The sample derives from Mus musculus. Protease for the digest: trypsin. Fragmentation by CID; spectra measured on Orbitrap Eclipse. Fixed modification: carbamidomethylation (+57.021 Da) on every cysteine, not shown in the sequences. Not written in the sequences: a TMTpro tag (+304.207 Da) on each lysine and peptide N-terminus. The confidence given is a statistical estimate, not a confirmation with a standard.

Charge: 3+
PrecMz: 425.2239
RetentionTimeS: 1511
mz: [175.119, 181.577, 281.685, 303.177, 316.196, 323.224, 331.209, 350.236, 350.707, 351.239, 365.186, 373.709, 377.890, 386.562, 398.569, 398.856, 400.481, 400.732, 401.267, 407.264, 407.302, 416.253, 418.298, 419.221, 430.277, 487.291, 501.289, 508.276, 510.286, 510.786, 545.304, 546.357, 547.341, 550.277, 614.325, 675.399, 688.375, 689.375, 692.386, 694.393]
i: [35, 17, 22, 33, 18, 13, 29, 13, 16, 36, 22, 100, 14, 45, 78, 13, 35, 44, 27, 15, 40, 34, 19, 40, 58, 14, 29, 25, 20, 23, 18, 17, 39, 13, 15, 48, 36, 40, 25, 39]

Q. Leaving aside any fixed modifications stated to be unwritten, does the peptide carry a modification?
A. Yes, specifically phosphorylation on S3.

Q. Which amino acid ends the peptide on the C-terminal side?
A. R (arginine).

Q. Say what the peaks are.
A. y1 (175.119) | y3 (331.209) | y4 (430.277) | y5 (545.304) | b2^2 (281.685) | b3^2 (365.186) | b7^2 (550.277) | y6-H3PO4 (614.325) | b3-H3PO4^2 (316.196) | b4-H3PO4^2 (373.709) | b7-H3PO4^2 (501.289) | prec-H2O^3 (419.221)

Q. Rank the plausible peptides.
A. TRS(+79.97)DVGVR (prob. 0.99)

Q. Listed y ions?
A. y1, y3, y4 and y5.

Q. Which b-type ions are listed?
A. b2, b3 and b7.

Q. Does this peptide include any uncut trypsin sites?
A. No cut occurred after R2, so the count is 1.

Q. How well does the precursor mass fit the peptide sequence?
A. Computed m/z 425.2243, giving -1.0 ppm error.